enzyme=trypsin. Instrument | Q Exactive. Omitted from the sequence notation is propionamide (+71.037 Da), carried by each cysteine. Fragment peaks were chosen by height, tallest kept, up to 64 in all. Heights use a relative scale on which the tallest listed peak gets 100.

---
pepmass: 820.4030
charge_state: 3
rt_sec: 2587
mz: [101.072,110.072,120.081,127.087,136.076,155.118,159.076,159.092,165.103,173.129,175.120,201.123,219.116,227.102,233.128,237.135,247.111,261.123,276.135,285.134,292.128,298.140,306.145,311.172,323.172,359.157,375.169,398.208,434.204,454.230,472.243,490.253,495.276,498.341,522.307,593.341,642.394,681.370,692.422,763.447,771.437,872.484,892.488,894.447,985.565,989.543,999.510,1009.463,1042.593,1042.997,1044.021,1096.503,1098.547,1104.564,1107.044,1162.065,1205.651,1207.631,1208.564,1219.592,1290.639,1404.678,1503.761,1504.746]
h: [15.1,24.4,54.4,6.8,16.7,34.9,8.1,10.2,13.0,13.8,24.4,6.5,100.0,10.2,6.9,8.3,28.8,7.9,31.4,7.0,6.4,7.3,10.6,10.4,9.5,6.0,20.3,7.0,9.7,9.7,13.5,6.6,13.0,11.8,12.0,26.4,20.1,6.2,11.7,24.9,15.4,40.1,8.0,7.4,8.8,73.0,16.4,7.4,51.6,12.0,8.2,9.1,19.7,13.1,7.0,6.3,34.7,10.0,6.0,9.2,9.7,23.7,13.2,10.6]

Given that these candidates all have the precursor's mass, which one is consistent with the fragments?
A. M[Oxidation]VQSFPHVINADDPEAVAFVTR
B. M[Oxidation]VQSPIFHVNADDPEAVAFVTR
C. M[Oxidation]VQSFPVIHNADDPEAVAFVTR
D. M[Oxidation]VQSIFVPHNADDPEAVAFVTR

Best fit: B
Counting the matched b and y ions gives 17 for A, 19 for B, 17 for C and 17 for D.

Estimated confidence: 90%
Peak labels: a2 = 219.116 | y9 = 989.543 | F immonium = 120.081 | b2 = 247.111 | y5 = 593.341 | y7 = 763.447 | H immonium = 110.072 | y1 = 175.120 | y13 = 1404.678 | b3 = 375.169 | y20-NH3++ = 1098.547 | y18++ = 999.510 | Q immonium = 101.072 | VT-CO internal = 173.129 | y14 = 1503.761 | y10 = 1104.564 | y9++ = 495.276 | b19++ = 1042.997 | y4 = 522.307 | y6 = 692.422 | b3-CH4SO = 311.172 | PE internal = 227.102 | y12 = 1290.639 | y11 = 1219.592 | HV internal = 237.135 | y8 = 892.488 | y16++ = 894.447 | PEA internal = 298.140 | FH internal = 285.134 | y20++ = 1107.044 | VT internal = 201.123
Probable second peptide in the scan: SAFQYGLTEGSPLLR/2 at m/z 819.93, with b2 = 159.076 | b3 = 306.145 | b4 = 434.204 | y4 = 498.341 | y6 = 642.394 | y7 = 771.437 | y8 = 872.484 | y9 = 985.565 | y10 = 1042.593 | y11 = 1205.651